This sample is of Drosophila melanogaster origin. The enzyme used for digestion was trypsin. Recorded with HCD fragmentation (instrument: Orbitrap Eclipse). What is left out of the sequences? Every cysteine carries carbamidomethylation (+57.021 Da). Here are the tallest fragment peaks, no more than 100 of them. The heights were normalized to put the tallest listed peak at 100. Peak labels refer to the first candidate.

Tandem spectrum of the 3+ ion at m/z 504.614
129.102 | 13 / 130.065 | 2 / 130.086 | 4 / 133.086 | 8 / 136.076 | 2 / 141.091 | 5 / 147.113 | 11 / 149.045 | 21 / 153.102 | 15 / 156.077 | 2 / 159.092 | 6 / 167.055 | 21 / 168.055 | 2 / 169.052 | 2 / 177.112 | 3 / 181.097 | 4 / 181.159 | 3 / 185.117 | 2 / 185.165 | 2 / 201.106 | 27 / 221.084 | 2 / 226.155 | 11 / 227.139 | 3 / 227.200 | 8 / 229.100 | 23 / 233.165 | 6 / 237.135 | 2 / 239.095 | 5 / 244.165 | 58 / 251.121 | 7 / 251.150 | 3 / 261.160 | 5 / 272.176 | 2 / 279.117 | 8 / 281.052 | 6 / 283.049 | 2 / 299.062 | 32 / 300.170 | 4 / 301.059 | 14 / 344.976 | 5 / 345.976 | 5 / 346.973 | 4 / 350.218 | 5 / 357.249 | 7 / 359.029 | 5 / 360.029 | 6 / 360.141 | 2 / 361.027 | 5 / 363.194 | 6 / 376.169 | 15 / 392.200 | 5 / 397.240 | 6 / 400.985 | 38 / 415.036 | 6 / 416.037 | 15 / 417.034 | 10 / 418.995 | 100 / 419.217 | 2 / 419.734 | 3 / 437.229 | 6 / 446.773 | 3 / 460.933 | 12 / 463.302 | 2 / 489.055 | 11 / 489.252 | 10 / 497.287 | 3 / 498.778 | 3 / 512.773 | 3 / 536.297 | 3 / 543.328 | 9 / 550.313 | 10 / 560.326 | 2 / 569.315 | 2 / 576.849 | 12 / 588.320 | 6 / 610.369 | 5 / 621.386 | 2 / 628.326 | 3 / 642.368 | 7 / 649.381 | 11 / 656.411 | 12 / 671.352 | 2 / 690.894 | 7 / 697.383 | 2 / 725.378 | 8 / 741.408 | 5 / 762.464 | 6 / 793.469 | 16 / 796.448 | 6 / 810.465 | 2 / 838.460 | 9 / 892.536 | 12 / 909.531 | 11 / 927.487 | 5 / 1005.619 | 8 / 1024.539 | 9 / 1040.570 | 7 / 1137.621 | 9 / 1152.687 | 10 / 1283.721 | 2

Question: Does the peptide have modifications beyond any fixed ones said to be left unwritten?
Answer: No, nothing to report.

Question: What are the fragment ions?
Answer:
147.113 → y1 +K
244.165 → y2 +P
357.249 → y3 +L
543.328 → y4 +W
656.411 → y5 +L
793.469 → y6 +H
397.240 → y6++
892.536 → y7 +V
446.773 → y7++
1005.619 → y8 +L
1152.687 → y9 +F
576.849 → y9++
1283.721 → y10 +M
642.368 → y10++
690.894 → y11++ +P
460.933 → y11+++
229.100 → b2 +MP
360.141 → b3 +M
129.102 → y1-H2O
130.086 → y1-NH3
226.155 → y2-H2O
227.139 → y2-NH3
201.106 → a2
350.218 → int. LVH
376.169 → int. PMF
392.200 → int. MFL
437.229 → int. HLW
463.302 → int. LVHL
489.252 → int. PMFL
497.287 → int. FLVH
536.297 → int. VHLW
550.313 → int. HLWL
588.320 → int. PMFLV
725.378 → int. PMFLVH
159.092 → W immonium

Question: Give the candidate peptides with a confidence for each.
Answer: MPMFLVHLWLPK
Posterior probability: 0.99